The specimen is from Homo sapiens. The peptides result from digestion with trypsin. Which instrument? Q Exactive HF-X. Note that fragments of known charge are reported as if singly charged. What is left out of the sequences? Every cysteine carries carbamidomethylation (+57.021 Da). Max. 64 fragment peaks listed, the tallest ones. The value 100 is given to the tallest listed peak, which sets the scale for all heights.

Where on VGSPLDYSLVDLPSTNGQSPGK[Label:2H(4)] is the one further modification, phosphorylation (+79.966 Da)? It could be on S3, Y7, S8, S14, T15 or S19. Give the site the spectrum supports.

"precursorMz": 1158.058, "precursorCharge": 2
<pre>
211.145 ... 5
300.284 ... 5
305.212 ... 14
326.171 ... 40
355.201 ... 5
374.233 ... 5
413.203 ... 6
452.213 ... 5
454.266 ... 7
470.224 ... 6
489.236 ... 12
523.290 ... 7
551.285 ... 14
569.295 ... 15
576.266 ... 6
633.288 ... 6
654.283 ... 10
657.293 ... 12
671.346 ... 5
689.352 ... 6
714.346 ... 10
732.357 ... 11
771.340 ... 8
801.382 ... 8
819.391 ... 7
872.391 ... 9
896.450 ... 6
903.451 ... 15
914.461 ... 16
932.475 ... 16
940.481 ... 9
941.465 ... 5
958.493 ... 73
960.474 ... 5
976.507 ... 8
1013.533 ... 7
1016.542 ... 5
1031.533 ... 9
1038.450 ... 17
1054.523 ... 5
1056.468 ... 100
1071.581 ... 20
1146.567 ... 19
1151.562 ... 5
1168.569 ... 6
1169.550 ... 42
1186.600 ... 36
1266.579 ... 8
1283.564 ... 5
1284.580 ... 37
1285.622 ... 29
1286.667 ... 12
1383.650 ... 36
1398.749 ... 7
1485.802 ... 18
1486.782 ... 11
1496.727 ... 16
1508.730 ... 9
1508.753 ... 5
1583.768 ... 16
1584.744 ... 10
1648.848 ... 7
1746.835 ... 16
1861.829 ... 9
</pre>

The site is S19, and the peptide is written VGSPLDYSLVDLPSTNGQS[Phospho]PGK[Label:2H(4)]. The fragment evidence, y6 at 657.293 and y7 at 771.340, agrees with S19 but not with T15. Supporting ion data: y6 at 657.293, y7 at 771.340 and y8 at 872.391. Fit: S19, not S14. Checked against y10 at 1056.468, y11 at 1169.550 and y12 at 1284.580: S19 fits, no fit for S8.

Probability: 99%
What each peak is: y3 = 305.212; y6 = 657.293; y7 = 771.340; y8 = 872.391; y10 = 1056.468; y11 = 1169.550; y12 = 1284.580; y13 = 1383.650; y14 = 1496.727; y15 = 1583.768; y16 = 1746.835; b5 = 454.266; b6 = 569.295; b7 = 732.357; b8 = 819.391; b9 = 932.475; b10 = 1031.533; b11 = 1146.567; y4-98 = 374.233; y10-98 = 958.493; y10-18 = 1038.450; y11-98 = 1071.581; y12-98 = 1186.600; y12-18 = 1266.579; y14-98 = 1398.749; y15-98 = 1485.802; y16-98 = 1648.848; b6-18 = 551.285; b7-18 = 714.346; b8-18 = 801.382; b9-18 = 914.461; b10-18 = 1013.533; internal PL = 211.145; internal PLD = 326.171; internal GSPL = 355.201; internal SPLD = 413.203; internal PLDY = 489.236; internal PLDYS = 576.266; internal PLDYSL = 689.352